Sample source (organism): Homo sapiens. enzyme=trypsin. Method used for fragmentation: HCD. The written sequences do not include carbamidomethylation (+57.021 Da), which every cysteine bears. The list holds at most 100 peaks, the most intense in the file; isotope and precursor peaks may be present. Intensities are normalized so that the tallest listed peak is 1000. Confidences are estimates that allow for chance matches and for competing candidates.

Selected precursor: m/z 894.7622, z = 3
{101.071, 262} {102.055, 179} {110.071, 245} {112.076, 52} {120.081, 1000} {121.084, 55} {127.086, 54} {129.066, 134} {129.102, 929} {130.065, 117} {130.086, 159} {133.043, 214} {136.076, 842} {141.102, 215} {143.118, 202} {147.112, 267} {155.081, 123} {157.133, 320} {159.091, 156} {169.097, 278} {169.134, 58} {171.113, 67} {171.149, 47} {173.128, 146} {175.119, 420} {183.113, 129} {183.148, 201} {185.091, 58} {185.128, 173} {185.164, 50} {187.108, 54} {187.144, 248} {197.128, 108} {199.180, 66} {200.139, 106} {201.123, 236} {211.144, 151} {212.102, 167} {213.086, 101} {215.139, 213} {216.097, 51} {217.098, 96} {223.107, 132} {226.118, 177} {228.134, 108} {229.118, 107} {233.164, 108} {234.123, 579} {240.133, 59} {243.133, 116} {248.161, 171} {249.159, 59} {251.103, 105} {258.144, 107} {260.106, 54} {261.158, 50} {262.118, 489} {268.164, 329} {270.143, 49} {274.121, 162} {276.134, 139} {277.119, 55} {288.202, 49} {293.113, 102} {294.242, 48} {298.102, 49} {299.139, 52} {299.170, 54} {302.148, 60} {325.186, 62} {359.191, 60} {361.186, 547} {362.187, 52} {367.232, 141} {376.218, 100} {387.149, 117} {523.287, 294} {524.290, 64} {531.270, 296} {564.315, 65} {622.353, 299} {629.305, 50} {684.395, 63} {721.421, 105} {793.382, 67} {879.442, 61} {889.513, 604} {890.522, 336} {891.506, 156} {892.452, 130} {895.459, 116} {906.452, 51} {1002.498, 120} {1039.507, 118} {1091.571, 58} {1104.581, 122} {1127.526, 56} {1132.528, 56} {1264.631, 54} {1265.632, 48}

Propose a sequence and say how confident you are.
{"NFVVDYYETSSLCSQPAVVFQTK": 0.99}

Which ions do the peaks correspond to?
Imm-Q 101.07; Imm-E 102.06; Imm-F 120.08; Imm-F isotope 121.08; y1-H2O 129.10; y1-NH3 130.09; Imm-C(cam) 133.04; Imm-Y 136.08; y1 147.11; a2 234.12; y2 248.16; b2 262.12; internal PAV 268.16; y3-NH3 359.19; b3 361.19; b3 isotope 362.19; internal PAVV 367.23; y3 376.22; y4 523.29; y4 isotope 524.29; y5 622.35; y6 721.42; y8 889.51; y8 isotope 890.52; y11 1264.63; y11 isotope 1265.63

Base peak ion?
m/z 120.081 is identified as Imm-F, representing the immonium ion of phenylalanine.